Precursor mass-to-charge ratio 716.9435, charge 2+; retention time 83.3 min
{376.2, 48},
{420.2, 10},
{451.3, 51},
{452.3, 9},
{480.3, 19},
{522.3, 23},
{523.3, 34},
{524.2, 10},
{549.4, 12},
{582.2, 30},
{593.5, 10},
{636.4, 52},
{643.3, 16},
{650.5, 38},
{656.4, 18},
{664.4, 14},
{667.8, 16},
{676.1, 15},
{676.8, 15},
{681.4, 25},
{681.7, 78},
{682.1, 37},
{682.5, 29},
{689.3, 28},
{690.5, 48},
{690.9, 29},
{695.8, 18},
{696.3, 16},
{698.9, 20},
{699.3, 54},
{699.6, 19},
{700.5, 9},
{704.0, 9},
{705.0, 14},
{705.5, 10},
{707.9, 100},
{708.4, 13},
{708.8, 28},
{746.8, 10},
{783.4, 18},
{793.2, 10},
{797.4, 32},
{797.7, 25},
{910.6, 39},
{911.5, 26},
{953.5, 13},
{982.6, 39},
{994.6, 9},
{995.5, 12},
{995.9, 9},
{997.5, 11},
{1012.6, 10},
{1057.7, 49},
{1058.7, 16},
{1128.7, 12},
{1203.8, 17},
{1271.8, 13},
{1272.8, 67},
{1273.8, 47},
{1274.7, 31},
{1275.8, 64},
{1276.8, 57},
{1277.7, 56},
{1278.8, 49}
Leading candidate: [TMTpro]-AFLFQAK[TMTpro]
ID confidence: secure
Formula: C57[13C]14H111N11[15N]4O15
Calculated monoisotopic mass: 1431.8735 Da
Error: -0.7 ppm
Bond coverage: 6 of 6
From protein: Chaperone protein DnaK (KY5_6294c, A0A291QIA0)
Taxon: Streptomyces formicae
Observed mass: 1431.872 Da
Fragment annotation:
| m/z | ion |
|---|---|
| 376.2 | b_1 |
| 451.3 | y_1 |
| 452.3 | y_1 M+1 |
| 522.3 | y_2 |
| 523.3 | b_2 |
| 524.2 | b_2 M+1 |
| 636.4 | b_3 |
| 650.5 | y_3 |
| 707.9 | precursor-H2O²⁺ |
| 783.4 | b_4 |
| 797.4 | y_4 |
| 910.6 | y_5 |
| 982.6 | b_6 |
| 1057.7 | y_6 |
| 1058.7 | y_6 M+1 |

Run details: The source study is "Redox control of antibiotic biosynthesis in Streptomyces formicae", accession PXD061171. Species of origin: Streptomyces formicae. For digestion, trypsin was used. MS2 spectra: CID, acquired on Orbitrap Eclipse. Low-resolution MS/MS; allow 0.5 m/z on fragment masses.